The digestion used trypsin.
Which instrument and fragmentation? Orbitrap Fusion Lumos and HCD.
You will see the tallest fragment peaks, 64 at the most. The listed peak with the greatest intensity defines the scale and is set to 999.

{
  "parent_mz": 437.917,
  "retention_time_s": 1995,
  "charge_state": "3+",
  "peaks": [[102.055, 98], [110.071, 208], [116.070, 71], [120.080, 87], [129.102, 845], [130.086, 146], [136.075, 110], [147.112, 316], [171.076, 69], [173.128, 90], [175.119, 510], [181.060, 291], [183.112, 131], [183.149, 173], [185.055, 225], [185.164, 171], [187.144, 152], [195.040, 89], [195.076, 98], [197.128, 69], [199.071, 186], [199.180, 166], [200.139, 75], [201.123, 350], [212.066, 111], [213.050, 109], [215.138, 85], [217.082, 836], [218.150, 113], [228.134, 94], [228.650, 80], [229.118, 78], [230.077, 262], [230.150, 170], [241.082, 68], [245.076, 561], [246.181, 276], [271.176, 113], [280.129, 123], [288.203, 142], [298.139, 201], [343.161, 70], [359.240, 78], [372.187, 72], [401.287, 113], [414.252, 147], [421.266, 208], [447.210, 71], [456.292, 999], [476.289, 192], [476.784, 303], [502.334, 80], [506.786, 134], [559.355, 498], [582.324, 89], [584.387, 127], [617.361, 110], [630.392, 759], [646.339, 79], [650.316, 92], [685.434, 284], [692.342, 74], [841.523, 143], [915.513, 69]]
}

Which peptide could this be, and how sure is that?
DNIQGVTKPAIR
Confidence: secure

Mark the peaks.
456.29  y(4)
175.12  y(1)
476.78  y(9)-NH3++
685.43  y(6)
230.08  b(2)
421.27  y(8)++
476.29  y(9)-H2O++
841.52  y(8)
288.20  y(2)
584.39  y(5)
271.18  y(2)-NH3
212.07  b(2)-H2O
213.05  b(2)-NH3
228.65  y(4)++
359.24  y(3)
343.16  b(3)

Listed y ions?
y1, y2, y3, y4, y5, y6 and y8.